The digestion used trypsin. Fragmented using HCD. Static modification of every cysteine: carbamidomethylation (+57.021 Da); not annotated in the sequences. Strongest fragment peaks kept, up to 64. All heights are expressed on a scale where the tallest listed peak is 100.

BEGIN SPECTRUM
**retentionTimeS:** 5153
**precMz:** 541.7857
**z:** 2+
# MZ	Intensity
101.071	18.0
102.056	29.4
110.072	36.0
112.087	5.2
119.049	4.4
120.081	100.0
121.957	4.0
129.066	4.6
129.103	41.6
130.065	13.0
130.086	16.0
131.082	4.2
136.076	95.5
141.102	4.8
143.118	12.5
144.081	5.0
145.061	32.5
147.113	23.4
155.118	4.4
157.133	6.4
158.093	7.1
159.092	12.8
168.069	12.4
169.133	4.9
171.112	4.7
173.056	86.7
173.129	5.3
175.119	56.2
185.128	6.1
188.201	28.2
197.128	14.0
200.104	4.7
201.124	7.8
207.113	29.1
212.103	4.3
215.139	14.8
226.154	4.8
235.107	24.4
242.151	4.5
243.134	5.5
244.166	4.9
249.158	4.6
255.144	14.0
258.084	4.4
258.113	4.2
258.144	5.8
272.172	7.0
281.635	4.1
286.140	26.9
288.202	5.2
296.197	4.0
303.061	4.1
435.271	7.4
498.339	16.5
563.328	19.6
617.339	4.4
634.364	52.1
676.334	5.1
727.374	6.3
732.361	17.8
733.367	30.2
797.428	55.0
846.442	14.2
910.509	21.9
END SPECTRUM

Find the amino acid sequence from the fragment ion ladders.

Neutral mass 1081.557 Da (precursor m/z 541.7857, 2+).

From the C-terminus, the y series, with water plus one proton (19.018) as its origin:
y1 175.119: +156.101 = R
y2 288.202: +113.083 = L/I
y3 435.271: +147.069 = F
y4 563.328: +128.057 = Q
y5 634.364: +71.036 = A
y6 797.428: +163.064 = Y
y7 910.509: +113.081 = L/I
From the last y ion to the whole peptide (MH+): 172.06 = tentatively D + G, order unknown

Reading the b ions from the N-terminus, with a proton (1.007) as the start:
b 173.056: +172.049 = tentatively D + G, order unknown
b 286.140: +113.084 = L/I

Reading, N- to C-terminus: <gap 172.049>LYAQFLR (unresolved stretches are given as masses). Leu and Ile weigh the same, so both are written L.

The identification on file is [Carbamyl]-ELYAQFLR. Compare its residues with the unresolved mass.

172.049: [Carbamyl]-E, 172.048 by calculation
Whole peptide: calculated 1081.556 Da, measured 1081.557.

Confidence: 0.99
Ion assignments:
175.12  y1+
288.20  y2+
435.27  y3+
563.33  y4+
634.36  y5+
797.43  y6+
910.51  y7+
173.06  b1+
286.14  b2+
158.09  y1-NH3+
617.34  y5-NH3+
145.06  a1+
258.14  a2+
200.10  int(AQ)
207.11  int(YA-CO)
235.11  int(YA)
101.07  imm(Q)
102.06  imm(E)
112.09  imm(R-NH3)
120.08  imm(F)
136.08  imm(Y)